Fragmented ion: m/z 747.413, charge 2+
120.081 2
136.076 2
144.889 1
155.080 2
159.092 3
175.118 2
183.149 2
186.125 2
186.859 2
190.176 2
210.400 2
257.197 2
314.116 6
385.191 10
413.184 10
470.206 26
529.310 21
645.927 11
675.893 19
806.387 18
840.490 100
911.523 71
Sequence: C[Pyro-carbamidomethyl]VAVGLAPLTPGLSR
Est. probability: 70%
Alternative assignments: none in contention
Precursor neutral mass: 1492.811 Da
Interpreted peaks:
y1: 175.118
y5: 529.310
y8: 840.490
y9: 911.523
b3: 314.116
b4: 413.184
b5: 470.206
a4: 385.191
int(PG): 155.080

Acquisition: Sample from Chlamydomonas reinhardtii. Sample conditions: material: cells, membrane-enriched pellet; treatment: UV-B; time: 16 h; medium: High Salt Medium. Peptides were produced with trypsin as the protease. The peptides were measured on Q Exactive HF.